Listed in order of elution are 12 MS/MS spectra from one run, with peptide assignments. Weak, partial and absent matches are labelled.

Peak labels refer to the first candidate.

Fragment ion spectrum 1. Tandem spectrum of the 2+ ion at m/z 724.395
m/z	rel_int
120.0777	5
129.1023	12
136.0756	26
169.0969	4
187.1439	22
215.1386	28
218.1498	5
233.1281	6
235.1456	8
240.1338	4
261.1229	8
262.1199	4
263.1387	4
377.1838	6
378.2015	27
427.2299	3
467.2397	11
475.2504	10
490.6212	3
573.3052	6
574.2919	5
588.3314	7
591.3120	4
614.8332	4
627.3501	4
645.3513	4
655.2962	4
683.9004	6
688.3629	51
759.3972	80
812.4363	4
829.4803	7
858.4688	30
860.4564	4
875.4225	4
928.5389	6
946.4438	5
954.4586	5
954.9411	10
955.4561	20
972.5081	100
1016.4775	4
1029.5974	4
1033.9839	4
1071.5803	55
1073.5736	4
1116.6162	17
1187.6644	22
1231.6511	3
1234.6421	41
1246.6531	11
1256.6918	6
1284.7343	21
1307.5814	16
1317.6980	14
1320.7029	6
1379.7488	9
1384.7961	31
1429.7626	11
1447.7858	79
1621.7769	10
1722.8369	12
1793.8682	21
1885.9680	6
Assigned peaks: 218.1498 -> y2 +KA, 475.2504 -> y5 +GAE, 588.3314 -> y6 +L, 829.4803 -> y8 +QI, 928.5389 -> y9 +V, 1029.5974 -> y10 +T, 1116.6162 -> y11 +S, 1187.6644 -> y12 +A, 1284.7343 -> y13 +P, 261.1229 -> b2 +YP, 860.4564 -> b8, 812.4363 -> y8-NH3, 233.1281 -> a2, 1447.7858 -> p, 136.0756 -> immonium Y
First choice: YPASTVQILGAEKA (secure)
Cleavages seen: 9 of 13
Taxon: Homo sapiens
Order not fixed by the main ion series: Q7-I8, G10-E12, K13-A14

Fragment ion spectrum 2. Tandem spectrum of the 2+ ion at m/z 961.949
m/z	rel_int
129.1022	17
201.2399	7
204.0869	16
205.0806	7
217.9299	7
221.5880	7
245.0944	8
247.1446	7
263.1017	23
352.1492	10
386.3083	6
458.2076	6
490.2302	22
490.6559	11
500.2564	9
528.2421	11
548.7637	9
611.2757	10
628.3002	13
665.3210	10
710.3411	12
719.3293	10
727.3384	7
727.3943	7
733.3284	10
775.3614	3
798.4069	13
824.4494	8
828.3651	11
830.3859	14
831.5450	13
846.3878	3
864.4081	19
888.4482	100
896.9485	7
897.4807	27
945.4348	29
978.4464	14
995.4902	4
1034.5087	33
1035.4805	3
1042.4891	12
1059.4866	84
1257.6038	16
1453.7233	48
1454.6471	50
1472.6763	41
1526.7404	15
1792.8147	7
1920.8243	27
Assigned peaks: 205.0806 -> y2 +DA, 352.1492 -> y3 +F, 864.4081 -> y8, 978.4464 -> y9 +N, 628.3002 -> b6, 798.4069 -> b8 +VA, 945.4348 -> b9 +M[+15.9949], 1059.4866 -> b10 +N, 1472.6763 -> b14, 846.3878 -> y8-H2O, 611.2757 -> b6-NH3, 710.3411 -> b7-NH3, 995.4902 -> b10-CH4SO, 1454.6471 -> b14-H2O
First choice: DAAKNQVAM[+15.9949]NPTNTVFDA (probable)
Cleavages seen: 7 of 17
Taxon: Homo sapiens
Order not fixed by the main ion series: D1-Q6, V7-A8, P11-T14, D17-A18

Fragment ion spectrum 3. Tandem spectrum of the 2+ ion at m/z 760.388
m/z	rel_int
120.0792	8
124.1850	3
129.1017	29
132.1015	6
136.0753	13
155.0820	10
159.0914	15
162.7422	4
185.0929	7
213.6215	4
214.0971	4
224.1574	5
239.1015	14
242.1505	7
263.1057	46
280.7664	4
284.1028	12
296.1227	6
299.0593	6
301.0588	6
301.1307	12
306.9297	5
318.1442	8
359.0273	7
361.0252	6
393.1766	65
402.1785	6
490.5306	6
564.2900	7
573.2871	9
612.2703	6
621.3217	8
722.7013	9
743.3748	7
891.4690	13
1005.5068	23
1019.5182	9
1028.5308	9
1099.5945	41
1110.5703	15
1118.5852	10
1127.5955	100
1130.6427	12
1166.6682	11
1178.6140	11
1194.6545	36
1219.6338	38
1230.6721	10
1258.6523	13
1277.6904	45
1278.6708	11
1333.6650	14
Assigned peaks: 239.1015 -> y2 +YG, 296.1227 -> y3 +G, 393.1766 -> y4 +P, 891.4690 -> y9, 1005.5068 -> y10 +N, 1118.5852 -> y11 +L, 1219.6338 -> y12 +T, 1333.6650 -> y13 +N, 301.1307 -> b2 +WN, 402.1785 -> b3 +T, 1028.5308 -> b9, 1127.5955 -> b10 +V, 284.1028 -> b2-NH3, 612.2703 -> b5-NH3, 1110.5703 -> b10-NH3, 1099.5945 -> a10, 155.0820 -> internal-PG, 318.1442 -> internal-PGY, 136.0753 -> immonium Y, 159.0914 -> immonium W
First choice: WNTLNSGRVVPGYG (secure)
Cleavages seen: 9 of 13
Taxon: Homo sapiens
Order not fixed by the main ion series: S6-V9, Y13-G14

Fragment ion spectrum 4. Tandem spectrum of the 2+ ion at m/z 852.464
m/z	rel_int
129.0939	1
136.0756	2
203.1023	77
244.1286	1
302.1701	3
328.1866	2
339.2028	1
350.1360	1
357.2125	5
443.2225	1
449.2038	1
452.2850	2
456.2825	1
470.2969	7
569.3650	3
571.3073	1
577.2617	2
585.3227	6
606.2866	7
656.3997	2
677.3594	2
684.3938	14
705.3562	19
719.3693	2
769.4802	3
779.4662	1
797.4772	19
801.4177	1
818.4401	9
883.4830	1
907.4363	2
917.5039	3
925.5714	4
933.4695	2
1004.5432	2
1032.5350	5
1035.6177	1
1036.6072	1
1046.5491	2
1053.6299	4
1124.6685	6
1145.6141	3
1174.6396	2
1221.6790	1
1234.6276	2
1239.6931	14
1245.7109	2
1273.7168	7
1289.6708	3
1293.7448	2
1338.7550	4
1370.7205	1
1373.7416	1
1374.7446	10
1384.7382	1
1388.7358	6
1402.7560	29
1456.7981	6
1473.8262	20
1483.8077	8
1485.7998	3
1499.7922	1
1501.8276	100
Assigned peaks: 203.1023 -> y2 +PS, 302.1701 -> y3 +V, 1234.6276 -> y11, 357.2125 -> b3 +LDK, 470.2969 -> b4 +I, 585.3227 -> b5 +D, 684.3938 -> b6 +V, 797.4772 -> b7 +I, 925.5714 -> b8 +K, 1053.6299 -> b9 +Q, 1124.6685 -> b10 +A, 1239.6931 -> b11 +D, 1402.7560 -> b12 +Y, 1501.8276 -> b13 +V, 339.2028 -> b3-H2O, 452.2850 -> b4-H2O, 779.4662 -> b7-H2O, 1035.6177 -> b9-H2O, 1036.6072 -> b9-NH3, 1221.6790 -> b11-H2O, 1384.7382 -> b12-H2O, 1483.8077 -> b13-H2O, 656.3997 -> a6, 769.4802 -> a7, 1473.8262 -> a13, 244.1286 -> internal-DK, 328.1866 -> internal-IDV, 350.1360 -> internal-ADY, 443.2225 -> internal-KQAD, 449.2038 -> internal-ADYV, 456.2825 -> internal-KIDV, 136.0756 -> immonium Y
First choice: LDKIDVIKQADYVPS (secure)
Cleavages seen: 11 of 14
Taxon: Homo sapiens
Order not fixed by the main ion series: L1-K3, P14-S15

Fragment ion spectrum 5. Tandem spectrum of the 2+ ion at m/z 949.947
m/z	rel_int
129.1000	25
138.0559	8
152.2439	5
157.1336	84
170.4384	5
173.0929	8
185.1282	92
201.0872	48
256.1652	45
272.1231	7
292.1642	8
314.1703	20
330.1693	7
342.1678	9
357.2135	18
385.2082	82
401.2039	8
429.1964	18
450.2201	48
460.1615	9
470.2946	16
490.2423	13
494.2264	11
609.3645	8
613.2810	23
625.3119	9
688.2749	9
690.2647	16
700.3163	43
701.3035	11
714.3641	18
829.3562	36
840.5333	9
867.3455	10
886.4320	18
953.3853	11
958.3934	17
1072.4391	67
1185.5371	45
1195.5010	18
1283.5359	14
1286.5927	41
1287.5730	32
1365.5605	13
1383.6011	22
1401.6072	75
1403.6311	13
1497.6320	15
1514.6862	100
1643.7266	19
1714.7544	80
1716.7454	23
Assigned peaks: 450.2201 -> y4, 613.2810 -> y5 +Y, 700.3163 -> y6 +S, 829.3562 -> y7 +E, 958.3934 -> y8 +E, 1072.4391 -> y9 +N, 1185.5371 -> y10 +L, 1401.6072 -> y12 +DT, 701.3035 -> y12^2, 1514.6862 -> y13 +L, 1643.7266 -> y14 +E, 1714.7544 -> y15 +A, 185.1282 -> b2 +AI, 256.1652 -> b3 +A, 385.2082 -> b4 +E, 714.3641 -> b7 +LDT, 1286.5927 -> b12, 1383.6011 -> y12-H2O, 157.1336 -> a2, 357.2135 -> a4, 173.0929 -> internal-AE-CO, 201.0872 -> internal-AE, 292.1642 -> internal-YK, 314.1703 -> internal-IAE, 429.1964 -> internal-AELD, 494.2264 -> internal-SYKD
First choice: AIAELDTLNEESYKDST (secure)
Cleavages seen: 11 of 16
Taxon: Homo sapiens
Order not fixed by the main ion series: A1-I2, D6-T7, K14-T17

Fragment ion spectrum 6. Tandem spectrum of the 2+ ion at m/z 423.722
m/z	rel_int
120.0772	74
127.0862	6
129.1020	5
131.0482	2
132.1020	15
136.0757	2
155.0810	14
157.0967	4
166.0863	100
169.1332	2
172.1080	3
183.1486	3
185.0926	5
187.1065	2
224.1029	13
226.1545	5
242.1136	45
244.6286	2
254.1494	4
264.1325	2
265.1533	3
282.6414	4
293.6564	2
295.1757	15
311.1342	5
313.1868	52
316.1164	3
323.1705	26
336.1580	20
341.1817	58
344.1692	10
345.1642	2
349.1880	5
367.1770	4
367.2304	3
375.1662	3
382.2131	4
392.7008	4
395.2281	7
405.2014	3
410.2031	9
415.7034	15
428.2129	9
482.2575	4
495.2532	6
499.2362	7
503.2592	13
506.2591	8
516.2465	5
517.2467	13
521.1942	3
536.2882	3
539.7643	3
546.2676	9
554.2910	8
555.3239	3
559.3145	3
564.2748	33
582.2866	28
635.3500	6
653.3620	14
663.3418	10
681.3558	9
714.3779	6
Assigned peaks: 166.0863 -> y1 +F, 265.1533 -> y2 +V, 506.2591 -> y5 +GSP, 226.1545 -> b2 +KP, 341.1817 -> b3 +D, 582.2866 -> b6 +GSP, 681.3558 -> b7 +V, 323.1705 -> b3-H2O, 564.2748 -> b6-H2O, 282.6414 -> b6-H2O^2, 663.3418 -> b7-H2O, 313.1868 -> a3, 554.2910 -> a6, 653.3620 -> a7, 157.0967 -> internal-SP-CO, 185.0926 -> internal-SP, 224.1029 -> internal-GSP-H2O, 242.1136 -> internal-GSP
First choice: KPDGSPVF (outside chance)

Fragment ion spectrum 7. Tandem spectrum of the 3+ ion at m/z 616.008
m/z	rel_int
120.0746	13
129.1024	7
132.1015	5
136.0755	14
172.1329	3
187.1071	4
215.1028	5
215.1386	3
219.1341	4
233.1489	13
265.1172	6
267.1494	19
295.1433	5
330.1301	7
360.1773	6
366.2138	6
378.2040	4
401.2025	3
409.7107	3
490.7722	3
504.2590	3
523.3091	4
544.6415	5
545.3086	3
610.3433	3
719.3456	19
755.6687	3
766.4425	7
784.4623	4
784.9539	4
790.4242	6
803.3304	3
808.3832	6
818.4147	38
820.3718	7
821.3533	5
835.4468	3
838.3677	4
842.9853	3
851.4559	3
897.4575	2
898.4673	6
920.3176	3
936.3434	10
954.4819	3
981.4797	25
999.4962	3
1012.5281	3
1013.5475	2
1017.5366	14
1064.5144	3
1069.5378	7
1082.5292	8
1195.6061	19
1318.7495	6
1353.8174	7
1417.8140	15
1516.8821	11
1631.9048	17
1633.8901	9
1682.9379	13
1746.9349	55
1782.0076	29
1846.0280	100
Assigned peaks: 808.3832 -> y7, 1318.7495 -> y11, 1417.8140 -> y12 +V, 1516.8821 -> y13 +V, 1631.9048 -> y14 +D, 544.6415 -> y14^3, 1746.9349 -> y15 +D, 215.1028 -> b2 +VD, 330.1301 -> b3 +D, 129.1024 -> y1-H2O, 1353.8174 -> y12-CH4SO, 1682.9379 -> y15-CH4SO, 187.1071 -> a2
First choice: VDDVVKRLLSLEM[+15.9949]ANK (probable)
Cleavages seen: 6 of 15
Taxon: Homo sapiens
Order not fixed by the main ion series: K6-L9, S10-K16

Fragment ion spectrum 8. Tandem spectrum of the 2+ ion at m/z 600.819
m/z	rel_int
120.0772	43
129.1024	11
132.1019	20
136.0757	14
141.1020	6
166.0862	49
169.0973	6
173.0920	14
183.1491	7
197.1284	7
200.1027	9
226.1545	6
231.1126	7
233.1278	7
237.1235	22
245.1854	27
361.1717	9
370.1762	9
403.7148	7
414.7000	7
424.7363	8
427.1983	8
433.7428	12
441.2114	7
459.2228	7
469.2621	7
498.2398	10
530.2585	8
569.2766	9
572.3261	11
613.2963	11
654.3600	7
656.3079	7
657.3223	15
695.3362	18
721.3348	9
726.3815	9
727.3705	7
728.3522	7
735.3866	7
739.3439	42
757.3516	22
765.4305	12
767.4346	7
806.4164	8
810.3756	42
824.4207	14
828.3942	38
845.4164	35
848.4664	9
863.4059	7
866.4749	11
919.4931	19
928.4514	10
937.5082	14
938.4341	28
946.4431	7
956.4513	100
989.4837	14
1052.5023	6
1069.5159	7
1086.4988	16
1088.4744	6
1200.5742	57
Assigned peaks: 132.1019 -> y1 +L, 245.1854 -> y2 +I, 169.0973 -> b2 +AP, 498.2398 -> b5 +MPT, 569.2766 -> b6 +A, 656.3079 -> b7 +S, 757.3516 -> b8 +T, 828.3942 -> b9 +A, 956.4513 -> b10 +Q, 739.3439 -> b8-H2O, 810.3756 -> b9-H2O, 938.4341 -> b10-H2O, 1052.5023 -> b11-NH3, 141.1020 -> a2, 928.4514 -> a10, 361.1717 -> internal-TAST, 427.1983 -> internal-PMPT
First choice: APMPTASTAQIL (secure)
Cleavages seen: 8 of 11
Taxon: Homo sapiens
Order not fixed by the main ion series: A1-P2, M3-T5

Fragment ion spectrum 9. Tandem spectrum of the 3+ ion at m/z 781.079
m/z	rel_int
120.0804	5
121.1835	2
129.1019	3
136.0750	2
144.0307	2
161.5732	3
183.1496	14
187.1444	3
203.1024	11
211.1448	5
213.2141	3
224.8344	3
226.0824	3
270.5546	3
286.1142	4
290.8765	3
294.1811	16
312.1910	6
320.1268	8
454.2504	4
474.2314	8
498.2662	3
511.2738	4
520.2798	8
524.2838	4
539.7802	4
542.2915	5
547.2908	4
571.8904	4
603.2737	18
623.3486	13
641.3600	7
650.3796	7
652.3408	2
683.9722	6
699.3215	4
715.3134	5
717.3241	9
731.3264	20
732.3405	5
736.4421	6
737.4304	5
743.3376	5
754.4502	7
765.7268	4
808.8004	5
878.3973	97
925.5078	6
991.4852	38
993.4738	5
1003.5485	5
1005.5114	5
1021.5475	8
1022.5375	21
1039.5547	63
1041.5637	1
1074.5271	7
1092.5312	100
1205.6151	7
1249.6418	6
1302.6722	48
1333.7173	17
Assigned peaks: 203.1024 -> y2 +PS, 474.2314 -> y4 +RD, 603.2737 -> y5 +E, 731.3264 -> y6 +Q, 878.3973 -> y7 +F, 991.4852 -> y8 +I, 1092.5312 -> y9 +T, 1205.6151 -> y10 +I, 1302.6722 -> y11 +P, 542.2915 -> b5, 641.3600 -> b6 +V, 754.4502 -> b7 +I, 925.5078 -> b9 +NG, 1039.5547 -> b10 +N, 520.2798 -> b10^2, 1074.5271 -> y9-H2O, 226.0824 -> b2-H2O, 524.2838 -> b5-H2O, 623.3486 -> b6-H2O, 736.4421 -> b7-H2O, 454.2504 -> b9-H2O^2, 1021.5475 -> b10-H2O, 1022.5375 -> b10-NH3, 511.2738 -> b10-H2O^2, 1333.7173 -> b13-NH3, 1003.5485 -> b18-H2O^2, 183.1496 -> internal-PI-CO, 211.1448 -> internal-PI, 286.1142 -> internal-NGN, 294.1811 -> internal-PIT-H2O, 312.1910 -> internal-PIT, 120.0804 -> immonium F
First choice: ENGKLVINGNPITIFQERDPS (secure)
Cleavages seen: 13 of 20
Taxon: Homo sapiens
Order not fixed by the main ion series: E1-L5, N8-G9, R18-D19, P20-S21

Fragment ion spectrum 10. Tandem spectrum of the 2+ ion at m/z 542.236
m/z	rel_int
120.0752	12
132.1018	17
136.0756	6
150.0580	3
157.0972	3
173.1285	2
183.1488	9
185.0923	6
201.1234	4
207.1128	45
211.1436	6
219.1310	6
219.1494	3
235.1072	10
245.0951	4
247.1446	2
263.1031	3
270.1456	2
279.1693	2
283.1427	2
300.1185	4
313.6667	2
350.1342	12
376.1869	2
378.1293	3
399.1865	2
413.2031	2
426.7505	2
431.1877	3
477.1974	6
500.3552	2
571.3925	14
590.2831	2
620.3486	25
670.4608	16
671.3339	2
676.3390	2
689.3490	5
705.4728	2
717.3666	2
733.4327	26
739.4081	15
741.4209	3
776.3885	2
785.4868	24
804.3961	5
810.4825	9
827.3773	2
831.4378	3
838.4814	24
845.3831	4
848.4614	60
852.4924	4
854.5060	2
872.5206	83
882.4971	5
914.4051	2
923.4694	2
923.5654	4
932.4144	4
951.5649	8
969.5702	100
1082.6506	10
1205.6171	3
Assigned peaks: 150.0580 -> y1 +M, 247.1446 -> b2 +VF, 477.1974 -> b4 +DD, 590.2831 -> b5 +I, 219.1494 -> a2
First choice: VFDDIETNM (probable)
Cleavages seen: 4 of 8
Taxon: Homo sapiens
Order not fixed by the main ion series: V1-F2, E6-N8
Probably co-isolated: LPSDVARLVL (2+, m/z 541.83): 132.1018 -> y1, 211.1436 -> b2, 413.2031 -> b4, 500.3552 -> y4, 571.3925 -> y5, 670.4608 -> y6, 739.4081 -> b7, 785.4868 -> y7, 852.4924 -> b8, 872.5206 -> y8, 951.5649 -> b9, 969.5702 -> y9

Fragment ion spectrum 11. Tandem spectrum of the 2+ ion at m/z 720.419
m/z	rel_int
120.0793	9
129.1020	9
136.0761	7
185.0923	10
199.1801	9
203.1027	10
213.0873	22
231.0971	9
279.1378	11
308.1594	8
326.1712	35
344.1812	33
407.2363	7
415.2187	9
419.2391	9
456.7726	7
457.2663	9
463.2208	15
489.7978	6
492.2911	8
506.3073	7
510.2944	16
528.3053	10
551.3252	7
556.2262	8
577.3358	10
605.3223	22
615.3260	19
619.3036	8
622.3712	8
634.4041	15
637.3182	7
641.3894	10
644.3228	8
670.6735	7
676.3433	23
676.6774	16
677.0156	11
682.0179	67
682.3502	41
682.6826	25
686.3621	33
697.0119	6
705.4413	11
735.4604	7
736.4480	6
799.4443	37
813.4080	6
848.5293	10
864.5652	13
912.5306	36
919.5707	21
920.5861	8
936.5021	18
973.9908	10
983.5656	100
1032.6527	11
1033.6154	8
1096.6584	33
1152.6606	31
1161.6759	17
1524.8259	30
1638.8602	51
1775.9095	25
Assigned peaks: 279.1378 -> y2 +M[+15.9949]L, 407.2363 -> y3 +K, 615.3260 -> y5 +HA, 686.3621 -> y6 +A, 799.4443 -> y7 +L, 912.5306 -> y8 +L, 456.7726 -> y8^2, 983.5656 -> y9 +A, 492.2911 -> y9^2, 1096.6584 -> y10 +I, 231.0971 -> b2 +ET, 344.1812 -> b3 +L, 457.2663 -> b4 +I, 528.3053 -> b5 +A, 641.3894 -> b6 +L, 1033.6154 -> b10, 1161.6759 -> b11 +K, 622.3712 -> y6-CH4SO, 919.5707 -> y9-CH4SO, 1032.6527 -> y10-CH4SO, 213.0873 -> b2-H2O, 326.1712 -> b3-H2O, 510.2944 -> b5-H2O, 736.4480 -> b7-H2O, 203.1027 -> a2
First choice: ETLIALLAHAKM[+15.9949]L (secure)
Cleavages seen: 9 of 12
Taxon: Homo sapiens
Order not fixed by the main ion series: E1-T2, H9-A10, M12-L13

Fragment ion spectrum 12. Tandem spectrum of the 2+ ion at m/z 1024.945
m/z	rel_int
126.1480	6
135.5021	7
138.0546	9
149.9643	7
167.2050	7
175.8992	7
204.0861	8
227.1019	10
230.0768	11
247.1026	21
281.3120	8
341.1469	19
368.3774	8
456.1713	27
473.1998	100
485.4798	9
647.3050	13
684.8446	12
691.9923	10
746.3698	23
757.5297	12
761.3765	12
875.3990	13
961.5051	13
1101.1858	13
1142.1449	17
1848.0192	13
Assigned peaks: 247.1026 -> y2 +NN, 473.1998 -> y4 +PE, 647.3050 -> b6, 746.3698 -> b7 +V, 875.3990 -> b8 +E, 230.0768 -> y2-NH3, 456.1713 -> y4-NH3, 227.1019 -> internal-PE, 341.1469 -> internal-PEN
First choice: YPSDIAVEWESNGQPENN (probable)
Cleavages seen: 5 of 17
Order not fixed by the main ion series: Y1-A6, W9-Q14, P15-E16

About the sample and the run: Source organism: Homo sapiens. Enzyme: none (no digestion step). Instrument = Q Exactive.